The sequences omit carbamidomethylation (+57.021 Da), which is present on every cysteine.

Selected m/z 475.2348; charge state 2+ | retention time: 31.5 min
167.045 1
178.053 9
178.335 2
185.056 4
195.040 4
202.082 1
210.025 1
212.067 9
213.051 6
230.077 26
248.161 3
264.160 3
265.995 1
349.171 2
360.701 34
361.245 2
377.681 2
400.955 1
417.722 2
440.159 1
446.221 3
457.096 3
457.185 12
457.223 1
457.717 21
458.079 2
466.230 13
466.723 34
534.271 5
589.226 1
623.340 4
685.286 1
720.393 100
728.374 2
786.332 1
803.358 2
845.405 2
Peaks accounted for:
720.393 → y6
360.701 → y6^2
466.723 → parent-NH3^2
230.077 → b2
466.230 → parent-H2O^2
212.067 → b2-H2O
213.051 → b2-NH3
623.340 → y5
248.161 → y2
361.245 → y3
803.358 → b7
417.722 → y7^2
786.332 → b7-NH3
685.286 → b6-NH3
202.082 → a2
589.226 → b5
Candidate sequences: {"DNPFDLTK": "99%"}
Mass error: -0.2 ppm
Explained intensity: 74%
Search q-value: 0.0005
Precursor neutral mass: 948.455 Da
Residues the ladder does not order: F4-D5

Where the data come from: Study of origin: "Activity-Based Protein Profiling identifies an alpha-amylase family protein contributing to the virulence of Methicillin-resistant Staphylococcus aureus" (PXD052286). The sample comes from Staphylococcus aureus. Sample details: strain: USA300 JE2; material: cells; medium: tryptic soy agar with 100 mM MgCl2; time: 24 h growth; extract: streptavidin enrichment of probe-labelled proteins. Cleaved with trypsin. Which instrument and fragmentation? LTQ Orbitrap and CID.